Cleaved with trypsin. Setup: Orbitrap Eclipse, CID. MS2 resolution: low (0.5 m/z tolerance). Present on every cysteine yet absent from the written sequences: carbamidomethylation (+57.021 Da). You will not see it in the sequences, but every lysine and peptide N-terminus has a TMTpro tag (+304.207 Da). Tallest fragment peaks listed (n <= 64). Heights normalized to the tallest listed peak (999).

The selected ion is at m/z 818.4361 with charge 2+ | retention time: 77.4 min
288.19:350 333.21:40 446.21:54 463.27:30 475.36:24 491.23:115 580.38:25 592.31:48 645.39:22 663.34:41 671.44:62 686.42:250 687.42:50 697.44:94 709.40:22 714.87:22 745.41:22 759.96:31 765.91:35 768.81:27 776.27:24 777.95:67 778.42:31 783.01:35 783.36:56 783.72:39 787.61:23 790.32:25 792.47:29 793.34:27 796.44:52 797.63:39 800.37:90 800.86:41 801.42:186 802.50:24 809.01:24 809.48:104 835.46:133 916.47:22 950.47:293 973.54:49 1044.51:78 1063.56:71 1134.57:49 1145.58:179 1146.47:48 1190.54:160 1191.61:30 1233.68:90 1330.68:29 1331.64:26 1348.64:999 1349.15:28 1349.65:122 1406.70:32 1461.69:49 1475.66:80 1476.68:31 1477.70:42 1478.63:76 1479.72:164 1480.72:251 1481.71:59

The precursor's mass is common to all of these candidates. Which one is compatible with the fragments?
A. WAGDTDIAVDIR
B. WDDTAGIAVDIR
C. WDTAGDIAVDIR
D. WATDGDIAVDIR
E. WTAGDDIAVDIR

The answer is WTAGDDIAVDIR, option E. Matched b and y fragment ions: 12 for A, 10 for B, 13 for C, 15 for D and 17 for E.

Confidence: 99%
Fragment annotation: 288.19 (y_2), 686.42 (y_6), 801.42 (y_7), 916.47 (y_8), 973.54 (y_9), 1044.51 (y_10), 1145.58 (y_11), 491.23 (b_1), 592.31 (b_2), 663.34 (b_3), 835.46 (b_5), 950.47 (b_6), 1063.56 (b_7), 1134.57 (b_8), 1233.68 (b_9), 1348.64 (b_10), 1461.69 (b_11), 783.36 (y_7-H2O), 645.39 (b_3-H2O), 1330.68 (b_10-H2O), 463.27 (a_1), 809.48 (p-H2O++), 687.42 (y_6 iso1), 802.50 (y_7 iso1), 1146.47 (y_11 iso1), 1331.64 (b_10-H2O iso1)